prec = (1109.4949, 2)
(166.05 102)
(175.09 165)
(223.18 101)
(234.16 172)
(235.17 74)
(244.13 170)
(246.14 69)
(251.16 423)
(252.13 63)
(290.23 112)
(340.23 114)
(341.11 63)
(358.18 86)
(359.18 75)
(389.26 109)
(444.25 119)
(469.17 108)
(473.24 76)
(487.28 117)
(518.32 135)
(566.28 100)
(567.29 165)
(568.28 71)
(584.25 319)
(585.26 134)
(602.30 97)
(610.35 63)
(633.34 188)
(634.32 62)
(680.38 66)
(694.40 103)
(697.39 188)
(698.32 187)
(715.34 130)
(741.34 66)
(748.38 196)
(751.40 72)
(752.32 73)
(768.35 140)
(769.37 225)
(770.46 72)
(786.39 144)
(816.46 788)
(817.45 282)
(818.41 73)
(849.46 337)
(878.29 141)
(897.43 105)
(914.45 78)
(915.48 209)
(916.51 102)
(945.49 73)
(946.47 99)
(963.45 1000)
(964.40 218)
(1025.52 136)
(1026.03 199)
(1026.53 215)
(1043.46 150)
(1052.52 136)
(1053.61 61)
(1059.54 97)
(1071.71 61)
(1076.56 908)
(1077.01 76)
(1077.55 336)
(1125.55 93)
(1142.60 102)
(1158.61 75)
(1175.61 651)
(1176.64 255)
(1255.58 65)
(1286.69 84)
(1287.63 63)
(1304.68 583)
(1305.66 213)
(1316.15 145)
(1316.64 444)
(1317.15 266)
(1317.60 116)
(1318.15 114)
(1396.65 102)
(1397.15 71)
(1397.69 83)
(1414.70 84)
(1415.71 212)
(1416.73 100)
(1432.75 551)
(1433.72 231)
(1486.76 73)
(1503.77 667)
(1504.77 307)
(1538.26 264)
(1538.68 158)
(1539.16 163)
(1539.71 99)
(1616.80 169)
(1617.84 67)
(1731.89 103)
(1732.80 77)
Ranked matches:
- ENNEDLAQEVINTDDEVDR (firm)
Calculated monoisotopic mass: 2216.9669 Da
Precursor mass error: +3.7 ppm
Explained intensity: 62%
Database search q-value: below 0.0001
Source protein: Phosphate uptake regulator, PhoU (Nmar_1604, A9A622)
Taxon: Nitrosopumilus maritimus
Observed mass: 2216.975 Da
Residues the ladder does not order: E1-N2
Peak annotations:
m/z 175.09: y1
m/z 244.13: b2
m/z 290.23: y2
m/z 340.23: b3-H2O
m/z 358.18: b3
m/z 389.26: y3
m/z 469.17: b4-H2O
m/z 487.28: b4
m/z 518.32: y4
m/z 584.25: b5-H2O
m/z 602.30: b5
m/z 633.34: y5
m/z 634.32: y5+i
m/z 697.39: b6-H2O
m/z 715.34: b6
m/z 748.38: y6
m/z 752.32: y13^2
m/z 768.35: b7-H2O
m/z 769.37: b7-NH3
m/z 770.46: b7-NH3+i
m/z 786.39: b7
m/z 849.46: y7
m/z 897.43: b8-NH3
m/z 914.45: b8
m/z 945.49: y8-H2O
m/z 946.47: y8-NH3
m/z 963.45: y8
m/z 964.40: y8+i
m/z 1025.52: b9-H2O
m/z 1026.53: b9-NH3
m/z 1043.46: b9
m/z 1059.54: y9-NH3
m/z 1076.56: y9
m/z 1125.55: b10-NH3
m/z 1142.60: b10
m/z 1158.61: y10-NH3
m/z 1175.61: y10
m/z 1176.64: y10+i
m/z 1255.58: b11
m/z 1286.69: y11-H2O
m/z 1304.68: y11
m/z 1305.66: y11+i
m/z 1414.70: y12-H2O
m/z 1415.71: y12-NH3
m/z 1416.73: y12-NH3+i
m/z 1432.75: y12
m/z 1433.72: y12+i
m/z 1486.76: y13-NH3
m/z 1503.77: y13
m/z 1504.77: y13+i
m/z 1616.80: y14
m/z 1617.84: y14+i
m/z 1731.89: y15
m/z 1732.80: y15+i

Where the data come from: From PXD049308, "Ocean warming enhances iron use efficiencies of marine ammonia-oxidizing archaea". Source organism: Nitrosopumilus maritimus SCM1. Sample conditions: strain: SCM1; material: whole cells; medium: trace metal clean medium with 1 mM ammonia. Digestion was done with trypsin. MS instrument: Orbitrap Fusion. Fragments were measured at unit resolution, so match them within 0.5 m/z.